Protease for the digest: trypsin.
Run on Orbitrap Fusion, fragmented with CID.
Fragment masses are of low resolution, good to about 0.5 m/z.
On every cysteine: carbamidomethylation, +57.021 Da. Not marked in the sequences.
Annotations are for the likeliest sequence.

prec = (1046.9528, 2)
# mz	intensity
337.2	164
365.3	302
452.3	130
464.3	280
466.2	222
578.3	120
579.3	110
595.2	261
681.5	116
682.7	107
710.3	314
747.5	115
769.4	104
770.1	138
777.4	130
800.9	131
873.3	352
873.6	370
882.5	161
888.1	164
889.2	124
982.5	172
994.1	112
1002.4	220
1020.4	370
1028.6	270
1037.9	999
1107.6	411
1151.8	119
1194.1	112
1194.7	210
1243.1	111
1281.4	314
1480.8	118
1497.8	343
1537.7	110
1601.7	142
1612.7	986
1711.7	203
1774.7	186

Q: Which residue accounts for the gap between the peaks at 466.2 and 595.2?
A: The observed gap, 129.0, agrees with the residue mass of glutamate (E), 129.0.

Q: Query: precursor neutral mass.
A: Using (m/z − 1.00728) × 2, the mass is 2091.891 Da.

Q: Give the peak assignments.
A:
m/z 466.2: y(3)+
m/z 595.2: y(4)+
m/z 710.3: y(5)+
m/z 873.6: y(6)+
m/z 1020.4: y(7)+
m/z 1107.6: y(8)+
m/z 1194.7: y(9)+
m/z 1281.4: y(10)+
m/z 1497.8: y(12)+
m/z 1612.7: y(13)+
m/z 1711.7: y(14)+
m/z 1002.4: y(7)-H2O+
m/z 365.3: b(4)-NH3+
m/z 464.3: b(5)-NH3+
m/z 882.5: b(9)-NH3+
m/z 578.3: b(6)-H2O+ or y(4)-NH3+
m/z 1037.9: p-H2O++

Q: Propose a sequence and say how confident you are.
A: QGPVVDSESSSFYDEYQR
Reliability: 0.99